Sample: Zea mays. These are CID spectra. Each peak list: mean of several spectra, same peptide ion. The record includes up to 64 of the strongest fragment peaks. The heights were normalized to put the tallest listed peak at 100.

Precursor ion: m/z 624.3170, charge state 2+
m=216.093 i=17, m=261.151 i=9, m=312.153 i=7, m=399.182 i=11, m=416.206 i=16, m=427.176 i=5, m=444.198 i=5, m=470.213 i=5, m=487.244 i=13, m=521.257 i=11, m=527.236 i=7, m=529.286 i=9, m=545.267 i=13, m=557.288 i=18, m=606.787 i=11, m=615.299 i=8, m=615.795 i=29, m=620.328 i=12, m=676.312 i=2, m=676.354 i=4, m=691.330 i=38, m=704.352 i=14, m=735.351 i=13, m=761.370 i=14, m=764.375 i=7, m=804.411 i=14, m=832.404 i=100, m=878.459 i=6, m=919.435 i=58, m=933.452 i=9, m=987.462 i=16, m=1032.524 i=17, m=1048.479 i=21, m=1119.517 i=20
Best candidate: KADEIFGPENK
Conf.: 99%
Competing matches: -
Chemical formula: C55H86N14O19 | Order not fixed by the main ion series: P8-E9, N10-K11
Fragment ions:
m/z 691.330: y6+
m/z 615.795: precursor-NH3++
m/z 1048.479: y9+
m/z 1119.517: y10+
m/z 557.288: b5+
m/z 416.206: a4+
m/z 987.462: b9+
m/z 704.352: b6+
m/z 761.370: b7+
m/z 804.411: y7+
m/z 487.244: y4+
m/z 261.151: y2+
m/z 529.286: a5+
m/z 933.452: y8+
m/z 615.299: precursor-H2O++
m/z 527.236: y5-NH3+
m/z 444.198: b4+
m/z 427.176: b4-NH3+
m/z 470.213: y4-NH3+
m/z 676.354: a6+